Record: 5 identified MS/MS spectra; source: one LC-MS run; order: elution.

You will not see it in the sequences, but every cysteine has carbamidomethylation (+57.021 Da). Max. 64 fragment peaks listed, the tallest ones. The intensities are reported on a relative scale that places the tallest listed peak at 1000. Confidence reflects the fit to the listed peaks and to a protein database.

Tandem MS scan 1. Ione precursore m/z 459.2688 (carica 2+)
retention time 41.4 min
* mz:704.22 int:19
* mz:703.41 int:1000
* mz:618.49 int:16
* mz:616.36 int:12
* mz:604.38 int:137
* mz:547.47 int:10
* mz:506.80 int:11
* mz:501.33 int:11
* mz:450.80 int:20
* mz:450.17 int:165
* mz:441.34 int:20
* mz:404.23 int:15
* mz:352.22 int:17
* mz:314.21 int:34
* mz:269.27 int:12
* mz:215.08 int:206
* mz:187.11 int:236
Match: TLVSIEQK - high, 90%
Share of listed intensity explained: 93%
What each peak is:
* mz:704.22 int:19 "y6 13C"
* mz:703.41 int:1000 "y6"
* mz:618.49 int:16 "unassigned"
* mz:616.36 int:12 "unassigned"
* mz:604.38 int:137 "y5"
* mz:547.47 int:10 "unassigned"
* mz:506.80 int:11 "unassigned"
* mz:501.33 int:11 "unassigned"
* mz:450.80 int:20 "unassigned"
* mz:450.17 int:165 "precursor-H2O++"
* mz:441.34 int:20 "unassigned"
* mz:404.23 int:15 "y3"
* mz:352.22 int:17 "unassigned"
* mz:314.21 int:34 "b3"
* mz:269.27 int:12 "unassigned"
* mz:215.08 int:206 "b2"
* mz:187.11 int:236 "a2"

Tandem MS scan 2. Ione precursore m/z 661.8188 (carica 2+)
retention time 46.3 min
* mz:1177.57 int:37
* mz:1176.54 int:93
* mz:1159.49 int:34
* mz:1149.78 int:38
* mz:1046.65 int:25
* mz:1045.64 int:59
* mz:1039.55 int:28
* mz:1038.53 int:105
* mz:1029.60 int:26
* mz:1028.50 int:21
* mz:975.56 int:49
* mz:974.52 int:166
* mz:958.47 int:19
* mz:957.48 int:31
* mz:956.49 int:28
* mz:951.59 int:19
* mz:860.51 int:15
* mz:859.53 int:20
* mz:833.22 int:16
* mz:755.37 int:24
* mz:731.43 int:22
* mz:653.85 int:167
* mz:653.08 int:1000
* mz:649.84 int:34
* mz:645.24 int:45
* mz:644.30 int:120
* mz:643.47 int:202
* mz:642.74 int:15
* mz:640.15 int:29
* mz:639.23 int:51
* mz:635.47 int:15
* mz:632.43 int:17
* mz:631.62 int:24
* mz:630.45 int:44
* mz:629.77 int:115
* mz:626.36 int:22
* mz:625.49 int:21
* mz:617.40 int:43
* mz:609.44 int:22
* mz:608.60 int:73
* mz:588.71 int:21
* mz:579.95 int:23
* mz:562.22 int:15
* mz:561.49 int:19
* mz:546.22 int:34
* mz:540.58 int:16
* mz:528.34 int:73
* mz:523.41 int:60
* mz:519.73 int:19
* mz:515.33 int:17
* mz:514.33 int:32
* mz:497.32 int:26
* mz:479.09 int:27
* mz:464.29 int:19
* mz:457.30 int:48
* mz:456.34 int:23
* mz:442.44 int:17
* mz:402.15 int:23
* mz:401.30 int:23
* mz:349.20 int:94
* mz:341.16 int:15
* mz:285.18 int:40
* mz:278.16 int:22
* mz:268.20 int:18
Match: QRPWYQDAMK - very high, 99%
Share of listed intensity explained: 52%
What each peak is:
* mz:1177.57 int:37 "unassigned"
* mz:1176.54 int:93 "b9"
* mz:1159.49 int:34 "b9-NH3"
* mz:1149.78 int:38 "unassigned"
* mz:1046.65 int:25 "b8 13C"
* mz:1045.64 int:59 "b8"
* mz:1039.55 int:28 "y8 13C"
* mz:1038.53 int:105 "y8"
* mz:1029.60 int:26 "unassigned"
* mz:1028.50 int:21 "b8-NH3"
* mz:975.56 int:49 "b7 13C"
* mz:974.52 int:166 "b7"
* mz:958.47 int:19 "b7-NH3 13C"
* mz:957.48 int:31 "b7-NH3"
* mz:956.49 int:28 "b7-H2O"
* mz:951.59 int:19 "unassigned"
* mz:860.51 int:15 "unassigned"
* mz:859.53 int:20 "b6"
* mz:833.22 int:16 "unassigned"
* mz:755.37 int:24 "y6"
* mz:731.43 int:22 "b5"
* mz:653.85 int:167 "unassigned"
* mz:653.08 int:1000 "precursor-H2O++"
* mz:649.84 int:34 "unassigned"
* mz:645.24 int:45 "unassigned"
* mz:644.30 int:120 "unassigned"
* mz:643.47 int:202 "unassigned"
* mz:642.74 int:15 "unassigned"
* mz:640.15 int:29 "unassigned"
* mz:639.23 int:51 "unassigned"
* mz:635.47 int:15 "unassigned"
* mz:632.43 int:17 "unassigned"
* mz:631.62 int:24 "unassigned"
* mz:630.45 int:44 "unassigned"
* mz:629.77 int:115 "unassigned"
* mz:626.36 int:22 "unassigned"
* mz:625.49 int:21 "unassigned"
* mz:617.40 int:43 "unassigned"
* mz:609.44 int:22 "unassigned"
* mz:608.60 int:73 "unassigned"
* mz:588.71 int:21 "unassigned"
* mz:579.95 int:23 "unassigned"
* mz:562.22 int:15 "unassigned"
* mz:561.49 int:19 "unassigned"
* mz:546.22 int:34 "unassigned"
* mz:540.58 int:16 "unassigned"
* mz:528.34 int:73 "unassigned"
* mz:523.41 int:60 "unassigned"
* mz:519.73 int:19 "unassigned"
* mz:515.33 int:17 "unassigned"
* mz:514.33 int:32 "unassigned"
* mz:497.32 int:26 "unassigned"
* mz:479.09 int:27 "unassigned"
* mz:464.29 int:19 "y4"
* mz:457.30 int:48 "unassigned"
* mz:456.34 int:23 "unassigned"
* mz:442.44 int:17 "unassigned"
* mz:402.15 int:23 "unassigned"
* mz:401.30 int:23 "unassigned"
* mz:349.20 int:94 "y3"
* mz:341.16 int:15 "unassigned"
* mz:285.18 int:40 "b2"
* mz:278.16 int:22 "y2"
* mz:268.20 int:18 "b2-NH3"

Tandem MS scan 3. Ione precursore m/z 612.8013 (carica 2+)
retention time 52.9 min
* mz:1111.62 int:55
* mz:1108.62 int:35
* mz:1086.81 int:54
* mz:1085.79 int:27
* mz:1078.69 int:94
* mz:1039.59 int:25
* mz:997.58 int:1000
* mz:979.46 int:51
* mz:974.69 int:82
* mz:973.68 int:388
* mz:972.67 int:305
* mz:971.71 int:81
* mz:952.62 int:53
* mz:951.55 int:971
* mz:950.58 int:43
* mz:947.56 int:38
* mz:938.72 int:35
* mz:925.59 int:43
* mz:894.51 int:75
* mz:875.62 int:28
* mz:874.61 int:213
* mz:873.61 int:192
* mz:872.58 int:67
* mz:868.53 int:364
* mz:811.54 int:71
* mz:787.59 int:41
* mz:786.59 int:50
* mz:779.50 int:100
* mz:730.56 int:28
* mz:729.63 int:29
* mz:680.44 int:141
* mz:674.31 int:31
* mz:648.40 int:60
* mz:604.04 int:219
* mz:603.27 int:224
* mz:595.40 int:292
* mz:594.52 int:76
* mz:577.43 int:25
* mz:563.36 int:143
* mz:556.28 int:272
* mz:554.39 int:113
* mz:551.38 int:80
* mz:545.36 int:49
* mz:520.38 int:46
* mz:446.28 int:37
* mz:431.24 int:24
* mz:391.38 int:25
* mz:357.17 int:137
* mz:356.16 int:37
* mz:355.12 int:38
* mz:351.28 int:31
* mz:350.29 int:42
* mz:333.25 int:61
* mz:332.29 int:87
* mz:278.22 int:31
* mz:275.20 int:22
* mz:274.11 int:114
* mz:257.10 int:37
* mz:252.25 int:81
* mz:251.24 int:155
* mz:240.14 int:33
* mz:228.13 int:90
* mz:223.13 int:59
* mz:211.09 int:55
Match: VQEGYQELMK - very high, 99%
Share of listed intensity explained: 31%
What each peak is:
* mz:1111.62 int:55 "unassigned"
* mz:1108.62 int:35 "y9-NH3"
* mz:1086.81 int:54 "unassigned"
* mz:1085.79 int:27 "unassigned"
* mz:1078.69 int:94 "b9"
* mz:1039.59 int:25 "unassigned"
* mz:997.58 int:1000 "y8"
* mz:979.46 int:51 "y8-H2O"
* mz:974.69 int:82 "unassigned"
* mz:973.68 int:388 "unassigned"
* mz:972.67 int:305 "unassigned"
* mz:971.71 int:81 "unassigned"
* mz:952.62 int:53 "unassigned"
* mz:951.55 int:971 "unassigned"
* mz:950.58 int:43 "unassigned"
* mz:947.56 int:38 "b8"
* mz:938.72 int:35 "unassigned"
* mz:925.59 int:43 "unassigned"
* mz:894.51 int:75 "unassigned"
* mz:875.62 int:28 "unassigned"
* mz:874.61 int:213 "unassigned"
* mz:873.61 int:192 "unassigned"
* mz:872.58 int:67 "unassigned"
* mz:868.53 int:364 "y7"
* mz:811.54 int:71 "y6"
* mz:787.59 int:41 "unassigned"
* mz:786.59 int:50 "unassigned"
* mz:779.50 int:100 "unassigned"
* mz:730.56 int:28 "unassigned"
* mz:729.63 int:29 "unassigned"
* mz:680.44 int:141 "unassigned"
* mz:674.31 int:31 "unassigned"
* mz:648.40 int:60 "y5"
* mz:604.04 int:219 "unassigned"
* mz:603.27 int:224 "unassigned"
* mz:595.40 int:292 "unassigned"
* mz:594.52 int:76 "unassigned"
* mz:577.43 int:25 "b5"
* mz:563.36 int:143 "y9++"
* mz:556.28 int:272 "unassigned"
* mz:554.39 int:113 "y9-H2O++"
* mz:551.38 int:80 "unassigned"
* mz:545.36 int:49 "unassigned"
* mz:520.38 int:46 "y4"
* mz:446.28 int:37 "unassigned"
* mz:431.24 int:24 "unassigned"
* mz:391.38 int:25 "y3"
* mz:357.17 int:137 "b3"
* mz:356.16 int:37 "unassigned"
* mz:355.12 int:38 "unassigned"
* mz:351.28 int:31 "unassigned"
* mz:350.29 int:42 "unassigned"
* mz:333.25 int:61 "unassigned"
* mz:332.29 int:87 "unassigned"
* mz:278.22 int:31 "y2"
* mz:275.20 int:22 "unassigned"
* mz:274.11 int:114 "unassigned"
* mz:257.10 int:37 "unassigned"
* mz:252.25 int:81 "unassigned"
* mz:251.24 int:155 "unassigned"
* mz:240.14 int:33 "unassigned"
* mz:228.13 int:90 "b2"
* mz:223.13 int:59 "unassigned"
* mz:211.09 int:55 "b2-NH3"

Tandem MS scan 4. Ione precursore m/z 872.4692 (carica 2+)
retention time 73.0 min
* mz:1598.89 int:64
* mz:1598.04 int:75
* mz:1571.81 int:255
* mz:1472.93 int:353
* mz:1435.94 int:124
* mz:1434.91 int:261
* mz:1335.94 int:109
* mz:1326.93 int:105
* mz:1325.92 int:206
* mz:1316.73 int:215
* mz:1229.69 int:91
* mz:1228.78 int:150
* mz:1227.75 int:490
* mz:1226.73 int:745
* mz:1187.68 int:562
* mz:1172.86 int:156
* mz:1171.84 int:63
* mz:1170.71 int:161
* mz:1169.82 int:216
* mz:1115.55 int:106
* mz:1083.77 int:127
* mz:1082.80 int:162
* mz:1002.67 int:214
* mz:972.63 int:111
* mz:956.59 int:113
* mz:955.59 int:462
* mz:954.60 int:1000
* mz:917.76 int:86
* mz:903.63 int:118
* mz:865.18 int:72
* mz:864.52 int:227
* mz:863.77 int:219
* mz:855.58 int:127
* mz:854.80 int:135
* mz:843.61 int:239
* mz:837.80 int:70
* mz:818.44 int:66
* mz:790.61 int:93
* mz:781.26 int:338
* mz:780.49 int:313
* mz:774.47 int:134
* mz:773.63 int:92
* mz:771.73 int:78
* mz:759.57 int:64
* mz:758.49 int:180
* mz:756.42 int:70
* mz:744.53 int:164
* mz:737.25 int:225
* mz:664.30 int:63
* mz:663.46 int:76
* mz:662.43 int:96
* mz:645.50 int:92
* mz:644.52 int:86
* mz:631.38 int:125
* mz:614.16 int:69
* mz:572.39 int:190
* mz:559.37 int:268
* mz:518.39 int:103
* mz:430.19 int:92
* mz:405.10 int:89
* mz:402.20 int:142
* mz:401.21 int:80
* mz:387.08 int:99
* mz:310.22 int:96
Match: AISFVGSKPVGEYVYK - very high, 99%
Share of listed intensity explained: 59%
What each peak is:
* mz:1598.89 int:64 "b15 13C"
* mz:1598.04 int:75 "b15"
* mz:1571.81 int:255 "unassigned"
* mz:1472.93 int:353 "y13"
* mz:1435.94 int:124 "b14 13C"
* mz:1434.91 int:261 "b14"
* mz:1335.94 int:109 "b13"
* mz:1326.93 int:105 "y12 13C"
* mz:1325.92 int:206 "y12"
* mz:1316.73 int:215 "unassigned"
* mz:1229.69 int:91 "unassigned"
* mz:1228.78 int:150 "unassigned"
* mz:1227.75 int:490 "y11 13C"
* mz:1226.73 int:745 "y11"
* mz:1187.68 int:562 "unassigned"
* mz:1172.86 int:156 "b12"
* mz:1171.84 int:63 "unassigned"
* mz:1170.71 int:161 "y10 13C"
* mz:1169.82 int:216 "y10"
* mz:1115.55 int:106 "unassigned"
* mz:1083.77 int:127 "y9 13C"
* mz:1082.80 int:162 "y9"
* mz:1002.67 int:214 "unassigned"
* mz:972.63 int:111 "unassigned"
* mz:956.59 int:113 "unassigned"
* mz:955.59 int:462 "y8 13C"
* mz:954.60 int:1000 "y8"
* mz:917.76 int:86 "unassigned"
* mz:903.63 int:118 "unassigned"
* mz:865.18 int:72 "unassigned"
* mz:864.52 int:227 "unassigned"
* mz:863.77 int:219 "precursor-H2O++"
* mz:855.58 int:127 "unassigned"
* mz:854.80 int:135 "unassigned"
* mz:843.61 int:239 "unassigned"
* mz:837.80 int:70 "unassigned"
* mz:818.44 int:66 "unassigned"
* mz:790.61 int:93 "b8"
* mz:781.26 int:338 "unassigned"
* mz:780.49 int:313 "y14++"
* mz:774.47 int:134 "unassigned"
* mz:773.63 int:92 "b8-NH3"
* mz:771.73 int:78 "y14-H2O++"
* mz:759.57 int:64 "y6 13C"
* mz:758.49 int:180 "y6"
* mz:756.42 int:70 "unassigned"
* mz:744.53 int:164 "unassigned"
* mz:737.25 int:225 "y13++"
* mz:664.30 int:63 "unassigned"
* mz:663.46 int:76 "unassigned"
* mz:662.43 int:96 "b7"
* mz:645.50 int:92 "unassigned"
* mz:644.52 int:86 "b7-H2O"
* mz:631.38 int:125 "unassigned"
* mz:614.16 int:69 "y11++"
* mz:572.39 int:190 "y4"
* mz:559.37 int:268 "unassigned"
* mz:518.39 int:103 "b5"
* mz:430.19 int:92 "unassigned"
* mz:405.10 int:89 "unassigned"
* mz:402.20 int:142 "unassigned"
* mz:401.21 int:80 "b4-H2O"
* mz:387.08 int:99 "unassigned"
* mz:310.22 int:96 "y2"

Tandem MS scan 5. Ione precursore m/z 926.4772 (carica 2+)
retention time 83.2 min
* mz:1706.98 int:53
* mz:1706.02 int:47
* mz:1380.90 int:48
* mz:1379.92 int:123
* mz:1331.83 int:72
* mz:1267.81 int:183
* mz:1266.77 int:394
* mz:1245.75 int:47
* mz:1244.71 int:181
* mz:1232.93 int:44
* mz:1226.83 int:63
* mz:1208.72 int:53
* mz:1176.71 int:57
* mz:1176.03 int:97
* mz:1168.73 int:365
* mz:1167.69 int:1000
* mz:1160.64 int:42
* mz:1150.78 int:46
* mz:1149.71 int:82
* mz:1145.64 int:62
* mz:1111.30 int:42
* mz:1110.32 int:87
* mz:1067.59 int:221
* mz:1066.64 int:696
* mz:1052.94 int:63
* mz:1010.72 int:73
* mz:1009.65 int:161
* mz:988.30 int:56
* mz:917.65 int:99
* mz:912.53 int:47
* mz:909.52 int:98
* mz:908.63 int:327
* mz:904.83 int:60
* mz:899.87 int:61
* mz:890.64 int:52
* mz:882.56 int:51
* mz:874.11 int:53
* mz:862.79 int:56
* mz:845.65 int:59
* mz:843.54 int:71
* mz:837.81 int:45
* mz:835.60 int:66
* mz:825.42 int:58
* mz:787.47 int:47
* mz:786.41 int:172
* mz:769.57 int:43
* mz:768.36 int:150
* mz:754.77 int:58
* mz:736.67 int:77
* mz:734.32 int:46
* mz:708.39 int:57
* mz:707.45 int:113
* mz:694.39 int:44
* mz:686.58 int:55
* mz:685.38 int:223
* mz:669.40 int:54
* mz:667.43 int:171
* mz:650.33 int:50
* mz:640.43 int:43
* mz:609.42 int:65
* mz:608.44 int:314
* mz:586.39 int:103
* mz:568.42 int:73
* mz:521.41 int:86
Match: AGSEQLVTGSSQVSGGLFK - very high, 99%
Share of listed intensity explained: 75%
What each peak is:
* mz:1706.98 int:53 "unassigned"
* mz:1706.02 int:47 "unassigned"
* mz:1380.90 int:48 "y14 13C"
* mz:1379.92 int:123 "y14"
* mz:1331.83 int:72 "b14"
* mz:1267.81 int:183 "y13 13C"
* mz:1266.77 int:394 "y13"
* mz:1245.75 int:47 "b13 13C"
* mz:1244.71 int:181 "b13"
* mz:1232.93 int:44 "unassigned"
* mz:1226.83 int:63 "b13-H2O"
* mz:1208.72 int:53 "unassigned"
* mz:1176.71 int:57 "unassigned"
* mz:1176.03 int:97 "unassigned"
* mz:1168.73 int:365 "y12 13C"
* mz:1167.69 int:1000 "y12"
* mz:1160.64 int:42 "unassigned"
* mz:1150.78 int:46 "y12-H2O 13C"
* mz:1149.71 int:82 "y12-H2O"
* mz:1145.64 int:62 "b12"
* mz:1111.30 int:42 "unassigned"
* mz:1110.32 int:87 "unassigned"
* mz:1067.59 int:221 "y11 13C"
* mz:1066.64 int:696 "y11"
* mz:1052.94 int:63 "unassigned"
* mz:1010.72 int:73 "y10 13C"
* mz:1009.65 int:161 "y10"
* mz:988.30 int:56 "unassigned"
* mz:917.65 int:99 "precursor-H2O++"
* mz:912.53 int:47 "b10-H2O"
* mz:909.52 int:98 "unassigned"
* mz:908.63 int:327 "unassigned"
* mz:904.83 int:60 "unassigned"
* mz:899.87 int:61 "unassigned"
* mz:890.64 int:52 "unassigned"
* mz:882.56 int:51 "unassigned"
* mz:874.11 int:53 "unassigned"
* mz:862.79 int:56 "unassigned"
* mz:845.65 int:59 "unassigned"
* mz:843.54 int:71 "b9"
* mz:837.81 int:45 "unassigned"
* mz:835.60 int:66 "y8"
* mz:825.42 int:58 "b9-H2O"
* mz:787.47 int:47 "b8 13C"
* mz:786.41 int:172 "b8"
* mz:769.57 int:43 "unassigned"
* mz:768.36 int:150 "b8-H2O"
* mz:754.77 int:58 "unassigned"
* mz:736.67 int:77 "unassigned"
* mz:734.32 int:46 "unassigned"
* mz:708.39 int:57 "y7 13C"
* mz:707.45 int:113 "y7"
* mz:694.39 int:44 "unassigned"
* mz:686.58 int:55 "b7 13C"
* mz:685.38 int:223 "b7"
* mz:669.40 int:54 "unassigned"
* mz:667.43 int:171 "b7-H2O"
* mz:650.33 int:50 "unassigned"
* mz:640.43 int:43 "unassigned"
* mz:609.42 int:65 "y6 13C"
* mz:608.44 int:314 "y6"
* mz:586.39 int:103 "b6"
* mz:568.42 int:73 "b6-H2O"
* mz:521.41 int:86 "y5"

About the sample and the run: Species sampled: Bacillus subtilis subsp. subtilis str. 168. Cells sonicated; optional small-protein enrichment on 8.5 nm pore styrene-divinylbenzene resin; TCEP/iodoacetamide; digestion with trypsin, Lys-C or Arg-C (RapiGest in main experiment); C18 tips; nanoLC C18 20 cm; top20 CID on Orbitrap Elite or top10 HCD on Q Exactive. Experimental condition: strain: 168 trp+; material: cells; extract: trypsin digest; method: LTQ Orbitrap Elite, CID. Peptides were produced with trypsin as the protease. How were the ions fragmented? By CID. Fragment masses are of low resolution, good to about 0.5 m/z.